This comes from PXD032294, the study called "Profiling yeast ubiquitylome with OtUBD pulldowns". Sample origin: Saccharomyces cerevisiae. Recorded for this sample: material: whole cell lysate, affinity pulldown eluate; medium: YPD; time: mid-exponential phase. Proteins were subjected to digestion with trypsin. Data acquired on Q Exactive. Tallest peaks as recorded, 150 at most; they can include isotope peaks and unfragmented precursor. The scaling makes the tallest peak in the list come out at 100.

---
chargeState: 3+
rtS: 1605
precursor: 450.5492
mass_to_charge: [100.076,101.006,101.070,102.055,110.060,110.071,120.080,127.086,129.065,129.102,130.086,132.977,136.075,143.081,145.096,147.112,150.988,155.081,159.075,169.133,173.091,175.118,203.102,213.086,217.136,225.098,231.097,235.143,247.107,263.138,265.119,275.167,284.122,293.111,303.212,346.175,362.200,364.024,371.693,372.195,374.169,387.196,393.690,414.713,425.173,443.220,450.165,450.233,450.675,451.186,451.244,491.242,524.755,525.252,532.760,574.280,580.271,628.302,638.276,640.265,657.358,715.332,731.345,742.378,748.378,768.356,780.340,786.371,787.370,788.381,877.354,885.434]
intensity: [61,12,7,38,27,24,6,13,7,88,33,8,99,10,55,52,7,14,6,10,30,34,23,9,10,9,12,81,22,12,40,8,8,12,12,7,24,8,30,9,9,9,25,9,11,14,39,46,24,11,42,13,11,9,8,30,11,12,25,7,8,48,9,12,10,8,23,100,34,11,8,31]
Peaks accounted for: 147.112 (y(1)), 275.167 (y(2)), 362.200 (y(3)), 491.242 (y(4)), 628.302 (y(5)), 715.332 (y(6)), 786.371 (y(7)), 393.690 (y(7)(2+)), 885.434 (y(8)), 443.220 (y(8)(2+)), 524.755 (y(9)(2+)), 173.091 (b(2)), 129.102 (y(1)-H2O), 130.086 (y(1)-NH3), 768.356 (y(7)-H2O), 580.271 (y(10)-H2O(2+)), 155.081 (b(2)-H2O), 284.122 (b(3)-H2O), 145.096 (a(2)), 159.075 (int AS), 203.102 (int TE-CO), 213.086 (int TE-H2O), 225.098 (int SH), 231.097 (int TE), 235.143 (int YV-CO), 263.138 (int YV), 265.119 (int EY-CO), 293.111 (int EY), 425.173 (int ASHE), 101.070 (Q immonium), 102.055 (E immonium), 110.071 (H immonium), 136.075 (Y immonium), 525.252 (y(9)(2+) isotope), 787.370 (y(7) isotope)
Sequence: ATEYVASHESQK
How sure: 99%
Formula: C57H88N16O22
Error: -0.1 ppm
Share of listed intensity explained: 61%
Cleavages seen: 10 of 11
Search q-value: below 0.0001
Species: Saccharomyces cerevisiae
Residues whose order the peaks leave open: A1-T2